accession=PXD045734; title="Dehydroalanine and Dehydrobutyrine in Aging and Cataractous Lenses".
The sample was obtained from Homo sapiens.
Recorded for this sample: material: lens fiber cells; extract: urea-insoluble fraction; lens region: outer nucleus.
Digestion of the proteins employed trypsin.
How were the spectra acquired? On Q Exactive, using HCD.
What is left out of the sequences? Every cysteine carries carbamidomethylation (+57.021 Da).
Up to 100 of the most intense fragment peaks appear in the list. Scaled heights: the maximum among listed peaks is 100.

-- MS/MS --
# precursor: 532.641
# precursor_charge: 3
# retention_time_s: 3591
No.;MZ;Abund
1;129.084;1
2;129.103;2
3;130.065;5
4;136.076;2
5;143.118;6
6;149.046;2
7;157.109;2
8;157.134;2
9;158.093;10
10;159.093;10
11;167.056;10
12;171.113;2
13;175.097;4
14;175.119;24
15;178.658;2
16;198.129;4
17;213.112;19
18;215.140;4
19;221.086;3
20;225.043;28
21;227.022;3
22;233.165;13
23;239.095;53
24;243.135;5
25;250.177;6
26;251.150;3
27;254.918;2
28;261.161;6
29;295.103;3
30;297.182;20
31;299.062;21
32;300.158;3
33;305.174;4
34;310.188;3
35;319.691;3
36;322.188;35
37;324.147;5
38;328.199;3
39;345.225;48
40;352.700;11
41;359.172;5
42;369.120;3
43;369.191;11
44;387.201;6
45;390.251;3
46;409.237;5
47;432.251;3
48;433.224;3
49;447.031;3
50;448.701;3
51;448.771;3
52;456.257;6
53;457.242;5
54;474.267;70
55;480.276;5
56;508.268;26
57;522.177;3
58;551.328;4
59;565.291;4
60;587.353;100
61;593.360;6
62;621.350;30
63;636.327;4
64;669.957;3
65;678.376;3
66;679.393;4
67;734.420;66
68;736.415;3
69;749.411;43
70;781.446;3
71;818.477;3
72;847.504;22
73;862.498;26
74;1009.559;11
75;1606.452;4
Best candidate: ALHWLQLFLEGLR 99%
PTMs: none
Elemental formula: C77H118N20O17
Calculated mass: 1594.8984 Da
Bond coverage: 9 of 12
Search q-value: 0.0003
From protein: Ceramide-1-phosphate transfer protein (CPTP, Q5TA50)
Taxon: Homo sapiens
Precursor neutral mass: 1594.901 Da
Fragment matches: y1 (175.119) | y3 (345.225) | y4 (474.267) | y5 (587.353) | y6 (734.420) | y7 (847.504) | b3 (322.188) | b4 (508.268) | b5 (621.350) | b6 (749.411) | b7 (862.498) | b8 (1009.559) | y1-H2O (157.109) | y1-NH3 (158.093) | y3-NH3 (328.199) | y4-H2O (456.257) | y4-NH3 (457.242) | a2 (157.134) | a4 (480.276) | a5 (593.360) | int. GL-CO (143.118) | int. GL (171.113) | int. LE-CO (215.140) | int. LF-CO (233.165) | int. LE (243.135) | int. LH (251.150) | int. LF (261.161) | int. LEG (300.158) | int. HW (324.147) | int. HWLQ (565.291) | imm(W) (159.093)